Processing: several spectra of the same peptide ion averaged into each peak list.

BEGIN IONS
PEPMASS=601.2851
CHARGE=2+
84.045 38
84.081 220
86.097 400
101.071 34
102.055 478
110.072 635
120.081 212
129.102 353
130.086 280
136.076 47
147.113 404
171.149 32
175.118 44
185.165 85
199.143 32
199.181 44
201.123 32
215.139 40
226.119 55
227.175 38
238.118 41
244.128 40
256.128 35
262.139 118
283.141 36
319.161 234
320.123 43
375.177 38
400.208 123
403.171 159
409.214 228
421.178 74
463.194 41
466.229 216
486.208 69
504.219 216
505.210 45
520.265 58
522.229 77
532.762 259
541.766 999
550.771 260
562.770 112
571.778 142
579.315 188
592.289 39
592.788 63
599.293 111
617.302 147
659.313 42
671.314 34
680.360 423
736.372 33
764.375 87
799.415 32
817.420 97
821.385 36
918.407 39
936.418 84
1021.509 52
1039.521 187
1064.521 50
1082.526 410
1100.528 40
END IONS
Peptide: HQEM[+15.9949]REDIK
Est. probability: 60%
Could also be: HQEM[+15.9949]REIDK (prob. 25%)
The peaks leave doubt about the order of one residue pair.
Interpreted peaks, assuming the first: 84.045 (imm(E-H2O)); 84.081 (imm(K-NH3)); 86.097 (imm(L/I)); 101.071 (imm(Q)); 102.055 (imm(E)); 110.072 (imm(H)); 129.102 (y1-H2O); 130.086 (y1-NH3); 147.113 (y1); 244.128 (y4-NH3 2+); 463.194 (b7-NH3 2+); 532.762 (y8 2+); 592.289 (precursor-H2O 2+); 592.788 (precursor-NH3 2+); 918.407 (y7-H2O); 936.418 (y7); 1064.521 (y8)

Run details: The specimen is from Mus musculus. Fragmentation | HCD.